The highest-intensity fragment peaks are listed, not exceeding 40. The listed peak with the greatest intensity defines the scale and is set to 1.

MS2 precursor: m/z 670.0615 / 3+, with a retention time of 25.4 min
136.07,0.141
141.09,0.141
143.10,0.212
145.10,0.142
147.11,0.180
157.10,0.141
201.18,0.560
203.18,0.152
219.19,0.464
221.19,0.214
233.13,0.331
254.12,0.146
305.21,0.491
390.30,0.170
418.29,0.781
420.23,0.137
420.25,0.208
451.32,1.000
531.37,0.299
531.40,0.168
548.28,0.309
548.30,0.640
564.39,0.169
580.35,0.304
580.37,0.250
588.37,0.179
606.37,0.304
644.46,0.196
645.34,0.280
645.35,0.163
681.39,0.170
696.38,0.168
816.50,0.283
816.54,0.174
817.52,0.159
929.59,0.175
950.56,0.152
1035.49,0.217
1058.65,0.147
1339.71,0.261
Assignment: [iTRAQ8plex]-ITSPLLEPSSVEK[iTRAQ8plex]
Certainty: near certain, 99%
Mass error: -4.3 ppm
Intensity explained: 36%
Bonds covered: 7 of 12
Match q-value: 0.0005
Neutral mass: 2007.163 Da
Order not shown by the fragments: T2-S3, P4-L5, P8-V11
Peak labels: 305.21 cleaved tag | 390.30 a1 | 418.29 b1 | 451.32 y1 | 580.37 y2 | 588.37 b3-H2O | 606.37 b3 | 816.50 b5 | 929.59 b6 | 950.56 y6 | 1058.65 b7

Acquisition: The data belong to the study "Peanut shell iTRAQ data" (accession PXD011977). Material from Arachis hypogaea was analysed. Sample conditions: run type: fraction series; material: shell; extract: high-pH reversed-phase peptide fraction; itraq channels: mixed treatment conditions. Cleavage enzyme: trypsin. MS used: TripleTOF 5600.